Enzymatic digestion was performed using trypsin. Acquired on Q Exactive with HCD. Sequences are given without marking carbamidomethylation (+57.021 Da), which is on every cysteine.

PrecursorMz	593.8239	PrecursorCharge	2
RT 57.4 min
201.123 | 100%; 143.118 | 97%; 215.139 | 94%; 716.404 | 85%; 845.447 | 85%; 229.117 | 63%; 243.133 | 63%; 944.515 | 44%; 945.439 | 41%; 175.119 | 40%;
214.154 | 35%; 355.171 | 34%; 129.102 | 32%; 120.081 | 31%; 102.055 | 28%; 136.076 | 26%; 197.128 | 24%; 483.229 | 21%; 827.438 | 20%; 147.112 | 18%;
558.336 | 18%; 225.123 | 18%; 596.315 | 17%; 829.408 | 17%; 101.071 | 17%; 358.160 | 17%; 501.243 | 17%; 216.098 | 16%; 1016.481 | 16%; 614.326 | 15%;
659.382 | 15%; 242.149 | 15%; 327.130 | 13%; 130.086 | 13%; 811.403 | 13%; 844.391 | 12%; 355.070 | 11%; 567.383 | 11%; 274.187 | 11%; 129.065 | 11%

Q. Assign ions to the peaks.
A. 102.055 a1, 175.119 y1, 201.123 int(VE-CO), 215.139 a2, 216.098 int(GTG), 225.123 b2-H2O, 229.117 int(VE), 243.133 b2, 274.187 y2, 558.336 y5, 659.382 y6, 716.404 y7, 827.438 y8-H2O, 845.447 y8, 944.515 y9

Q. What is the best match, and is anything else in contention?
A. ELVEGTGNIVR
How sure: high, 99%

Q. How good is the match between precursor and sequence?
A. Theory gives m/z 593.8250; the error is then -1.8 ppm.

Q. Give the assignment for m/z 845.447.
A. Ion y8 is the peak at m/z 845.447: the last 8 residues (EGTGNIVR), charge 1+.